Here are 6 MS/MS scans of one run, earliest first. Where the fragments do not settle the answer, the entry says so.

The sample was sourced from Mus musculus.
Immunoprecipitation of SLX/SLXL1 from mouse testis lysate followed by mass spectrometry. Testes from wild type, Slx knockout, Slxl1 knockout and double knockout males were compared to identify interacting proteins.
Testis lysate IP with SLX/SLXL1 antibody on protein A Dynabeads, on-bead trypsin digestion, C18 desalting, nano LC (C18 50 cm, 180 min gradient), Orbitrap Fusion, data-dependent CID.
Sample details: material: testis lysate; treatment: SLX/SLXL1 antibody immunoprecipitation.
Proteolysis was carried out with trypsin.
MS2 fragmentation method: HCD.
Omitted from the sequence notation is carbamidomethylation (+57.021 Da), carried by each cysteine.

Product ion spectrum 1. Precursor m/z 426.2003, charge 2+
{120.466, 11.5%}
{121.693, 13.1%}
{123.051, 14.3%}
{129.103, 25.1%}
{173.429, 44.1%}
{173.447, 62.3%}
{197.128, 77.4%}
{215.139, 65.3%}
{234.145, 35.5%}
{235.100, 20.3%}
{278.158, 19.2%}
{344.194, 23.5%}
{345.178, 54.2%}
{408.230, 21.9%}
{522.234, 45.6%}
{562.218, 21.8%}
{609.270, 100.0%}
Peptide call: ELSCQSK (good)
Formula: C33H58N10O14S
Backbone bonds with an ion: 3 of 6
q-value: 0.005
Residues the ladder does not order: E1-L2, C4-Q5, S6-K7
Peak annotations:
ion	m/z
y1-H2O	129.103
a2	215.139
y2	234.145
y3-H2O	344.194
y3-NH3	345.178
y4	522.234
y5	609.270

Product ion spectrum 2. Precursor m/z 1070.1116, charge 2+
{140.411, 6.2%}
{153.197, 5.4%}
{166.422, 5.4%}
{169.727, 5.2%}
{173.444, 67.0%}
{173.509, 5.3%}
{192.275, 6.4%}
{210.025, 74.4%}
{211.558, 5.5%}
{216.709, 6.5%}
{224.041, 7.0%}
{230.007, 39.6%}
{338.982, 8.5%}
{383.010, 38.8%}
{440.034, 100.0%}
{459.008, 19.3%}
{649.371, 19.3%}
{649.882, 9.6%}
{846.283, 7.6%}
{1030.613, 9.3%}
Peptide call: none found

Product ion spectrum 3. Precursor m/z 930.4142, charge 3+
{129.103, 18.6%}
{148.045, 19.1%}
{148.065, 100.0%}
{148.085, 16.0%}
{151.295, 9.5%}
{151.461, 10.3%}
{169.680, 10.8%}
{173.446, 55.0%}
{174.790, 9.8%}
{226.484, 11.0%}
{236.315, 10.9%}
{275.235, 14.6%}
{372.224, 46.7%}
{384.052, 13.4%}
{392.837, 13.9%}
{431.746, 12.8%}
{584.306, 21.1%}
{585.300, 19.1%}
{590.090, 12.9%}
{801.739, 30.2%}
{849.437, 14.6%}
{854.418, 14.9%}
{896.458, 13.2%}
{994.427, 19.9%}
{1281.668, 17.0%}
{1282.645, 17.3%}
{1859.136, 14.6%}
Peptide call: no confident match

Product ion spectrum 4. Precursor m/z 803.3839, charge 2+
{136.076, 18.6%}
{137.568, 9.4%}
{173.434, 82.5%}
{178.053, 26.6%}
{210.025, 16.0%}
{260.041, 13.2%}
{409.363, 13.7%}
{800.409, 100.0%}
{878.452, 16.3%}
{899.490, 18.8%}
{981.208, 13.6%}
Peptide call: VYEEDAVPGLTPCR (tentative)
Peak annotations:
ion	m/z
immonium Y	136.076
y7	800.409
y8	899.490

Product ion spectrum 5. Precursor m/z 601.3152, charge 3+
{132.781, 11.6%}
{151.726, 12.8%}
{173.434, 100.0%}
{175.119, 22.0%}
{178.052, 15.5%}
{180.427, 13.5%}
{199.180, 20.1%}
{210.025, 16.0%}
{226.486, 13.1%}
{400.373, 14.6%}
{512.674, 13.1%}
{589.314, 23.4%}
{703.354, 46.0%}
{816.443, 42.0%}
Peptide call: ILDKCQEVINWLDR (good)
Formula: C79H128N22O24S
Backbone bonds with an ion: 4 of 13
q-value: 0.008
Residues the ladder does not order: I1-V8, W11-D13
Peak annotations:
ion	m/z
y1	175.119
a2	199.180
y4	589.314
y5	703.354
y6	816.443

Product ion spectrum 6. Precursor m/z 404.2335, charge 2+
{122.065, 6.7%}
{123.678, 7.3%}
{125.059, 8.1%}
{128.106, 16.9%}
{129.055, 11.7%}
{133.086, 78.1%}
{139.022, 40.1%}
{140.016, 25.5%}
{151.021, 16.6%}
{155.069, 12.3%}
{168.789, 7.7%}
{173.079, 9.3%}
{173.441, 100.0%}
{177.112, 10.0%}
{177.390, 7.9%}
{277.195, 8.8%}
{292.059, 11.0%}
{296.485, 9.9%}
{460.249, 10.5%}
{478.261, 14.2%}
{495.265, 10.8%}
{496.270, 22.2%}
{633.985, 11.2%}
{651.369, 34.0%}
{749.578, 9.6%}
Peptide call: unassigned